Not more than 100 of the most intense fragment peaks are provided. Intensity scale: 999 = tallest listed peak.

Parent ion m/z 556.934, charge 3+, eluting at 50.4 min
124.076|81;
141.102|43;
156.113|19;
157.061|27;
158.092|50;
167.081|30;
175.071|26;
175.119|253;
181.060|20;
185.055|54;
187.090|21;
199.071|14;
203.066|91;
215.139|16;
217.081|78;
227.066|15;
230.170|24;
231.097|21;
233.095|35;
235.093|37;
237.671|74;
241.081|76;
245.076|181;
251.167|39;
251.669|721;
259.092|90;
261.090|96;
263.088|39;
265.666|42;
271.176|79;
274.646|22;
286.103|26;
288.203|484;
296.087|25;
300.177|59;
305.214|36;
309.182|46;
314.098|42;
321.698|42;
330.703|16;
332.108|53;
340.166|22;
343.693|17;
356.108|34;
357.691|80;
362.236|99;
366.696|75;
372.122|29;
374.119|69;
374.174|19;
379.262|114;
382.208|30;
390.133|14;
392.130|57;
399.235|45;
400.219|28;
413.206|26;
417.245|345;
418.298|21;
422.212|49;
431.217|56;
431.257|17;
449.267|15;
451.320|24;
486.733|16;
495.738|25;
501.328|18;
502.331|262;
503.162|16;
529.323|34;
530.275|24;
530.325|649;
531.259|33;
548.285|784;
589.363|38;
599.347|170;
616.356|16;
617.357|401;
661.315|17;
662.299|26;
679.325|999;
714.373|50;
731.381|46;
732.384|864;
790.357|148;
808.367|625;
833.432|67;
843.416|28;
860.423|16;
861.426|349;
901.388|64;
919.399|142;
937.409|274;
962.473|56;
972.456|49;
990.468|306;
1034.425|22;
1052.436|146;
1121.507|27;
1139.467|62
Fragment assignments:
m/z 158.092: y1-NH3
m/z 175.071: int SD-CO
m/z 175.119: y1
m/z 185.055: int SD-H2O
m/z 203.066: int SD
m/z 217.081: int DE-CO
m/z 227.066: int DE-H2O
m/z 231.097: int EE-CO
m/z 233.095: int EM-CO
m/z 235.093: int MM-CO
m/z 241.081: int EE-H2O
m/z 245.076: int DE
m/z 259.092: int EE
m/z 261.090: int EM
m/z 263.088: int MM
m/z 271.176: y2-NH3
m/z 274.646: y4 2+
m/z 288.203: y2
m/z 305.214: cleaved tag
m/z 314.098: int SDE-H2O
m/z 332.108: int SDE
m/z 340.166: y5 2+
m/z 356.108: int DEE-H2O
m/z 362.236: b1
m/z 372.122: int EEM-H2O
m/z 374.119: int DEE
m/z 374.174: int MEL
m/z 390.133: int EEM
m/z 392.130: int EMM
m/z 399.235: y3-H2O
m/z 400.219: y3-NH3
m/z 417.245: y3
m/z 431.257: b2
m/z 502.331: a3
m/z 530.275: y4-H2O
m/z 530.325: b3
m/z 531.259: y4-NH3
m/z 548.285: y4
m/z 589.363: a4
m/z 599.347: b4-H2O
m/z 617.357: b4
m/z 661.315: y5-H2O
m/z 662.299: y5-NH3
m/z 679.325: y5
m/z 714.373: b5-H2O
m/z 732.384: b5
m/z 790.357: y6-H2O
m/z 808.367: y6
m/z 833.432: a6
m/z 843.416: b6-H2O
m/z 861.426: b6
m/z 919.399: y7-H2O
m/z 937.409: y7
m/z 962.473: a7
m/z 972.456: b7-H2O
m/z 990.468: b7
m/z 1034.425: y8-H2O
m/z 1052.436: y8
m/z 1121.507: b8
m/z 1139.467: y9
Assignment: [TMTpro]-GS[Dehydrated]VSDEEMMELR
Reliability: 0.75
Next best: none of these [0.25]
Neutral mass: 1667.780 Da

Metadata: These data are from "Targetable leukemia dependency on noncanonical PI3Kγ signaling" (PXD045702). Source organism: Homo sapiens. Digest: trypsin. Peptides were fragmented with HCD and the spectra were recorded on Orbitrap Fusion Lumos.